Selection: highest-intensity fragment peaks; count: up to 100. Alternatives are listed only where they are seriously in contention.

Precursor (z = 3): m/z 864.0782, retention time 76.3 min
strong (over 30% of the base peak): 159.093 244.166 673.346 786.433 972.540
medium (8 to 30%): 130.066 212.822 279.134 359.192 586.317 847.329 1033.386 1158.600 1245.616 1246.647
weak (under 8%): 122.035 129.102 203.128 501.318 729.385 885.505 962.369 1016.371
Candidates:
  NSDEC[Carbamidomethyl]QIDAIAQSWSVLSGVADPK (90%)
Mods: carbamidomethylation on C5 | Elemental formula: C109H172N30O41S | Theoretical neutral mass: 2589.2017 Da | Source protein: Cyclic beta 1-2 glucan synthetase (BruAb1_0108, Q57FR0) | Neutral mass: 2589.213 Da
Fragment matches: {"y1-H2O": 129.102, "imm W": 159.093, "y2": 244.166, "y3": 359.192, "y6": 586.317, "y7": 673.346, "y8": 786.433, "b7": 847.329, "y9": 885.505, "b8": 962.369, "y10": 972.540, "b9-NH3": 1016.371, "b9": 1033.386, "y11": 1158.600}

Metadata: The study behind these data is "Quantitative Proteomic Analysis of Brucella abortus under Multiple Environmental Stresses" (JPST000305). organism=Brucella abortus. Sample conditions: strain: 104-M; material: cells. Digestion: trypsin. Recorded on Q Exactive.